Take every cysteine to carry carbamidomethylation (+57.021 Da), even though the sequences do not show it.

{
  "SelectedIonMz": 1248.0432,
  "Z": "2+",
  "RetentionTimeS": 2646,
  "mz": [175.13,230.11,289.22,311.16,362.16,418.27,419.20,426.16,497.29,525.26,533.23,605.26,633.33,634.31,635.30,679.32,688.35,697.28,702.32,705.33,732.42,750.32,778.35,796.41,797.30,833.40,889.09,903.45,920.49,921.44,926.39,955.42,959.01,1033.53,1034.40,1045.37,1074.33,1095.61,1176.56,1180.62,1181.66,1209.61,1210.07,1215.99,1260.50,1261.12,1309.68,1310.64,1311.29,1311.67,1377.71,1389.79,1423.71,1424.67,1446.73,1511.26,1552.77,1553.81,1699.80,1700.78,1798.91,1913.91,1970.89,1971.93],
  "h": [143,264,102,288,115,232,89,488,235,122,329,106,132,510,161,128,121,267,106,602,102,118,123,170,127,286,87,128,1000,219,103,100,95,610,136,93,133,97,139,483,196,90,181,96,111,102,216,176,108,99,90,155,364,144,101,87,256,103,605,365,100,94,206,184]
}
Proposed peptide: YM[+15.9949]DVGDVFENEFLSQATDENR
Posterior probability: 0.99
Competing matches: none in contention
Mods: oxidation on M2; Error: +5.0 ppm; Share of listed intensity explained: 77%; Cleavages seen: 19 of 20; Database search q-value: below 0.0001; Precursor neutral mass: 2494.072 Da
Interpreted peaks: y1 = 175.13, y2 = 289.22, y3 = 418.27, y4 = 533.23, y5 = 634.31, y6 = 705.33, y7 = 833.40, y8 = 920.49, y9 = 1033.53, y10 = 1180.62, y11 = 1309.68, y12 = 1423.71, y13 = 1552.77, y14 = 1699.80, y15 = 1798.91, y16 = 1913.91, y17 = 1970.89, b2 = 311.16, b3 = 426.16, b4 = 525.26, b6 = 697.28, b7 = 796.41, y6-NH3 = 688.35, y8-NH3 = 903.45, b6-H2O = 679.32, b7-H2O = 778.35, b8-NH3 = 926.39, a4 = 497.29, y3 13C = 419.20, y5 13C = 635.30, y8 13C = 921.44, y9 13C = 1034.40, y10 13C = 1181.66, y11 13C = 1310.64, y12 13C = 1424.67, y13 13C = 1553.81, y14 13C = 1700.78, y17 13C = 1971.93

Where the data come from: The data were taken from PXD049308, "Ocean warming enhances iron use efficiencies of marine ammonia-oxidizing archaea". In terms of species, the sample is from Nitrosopumilus maritimus SCM1. The sample: strain: SCM1; material: whole cells; medium: trace metal clean medium with 1 mM ammonia. The proteins were cleaved with trypsin. Tandem mass spectra were obtained on Orbitrap Fusion. MS2 resolution: low (0.5 m/z tolerance).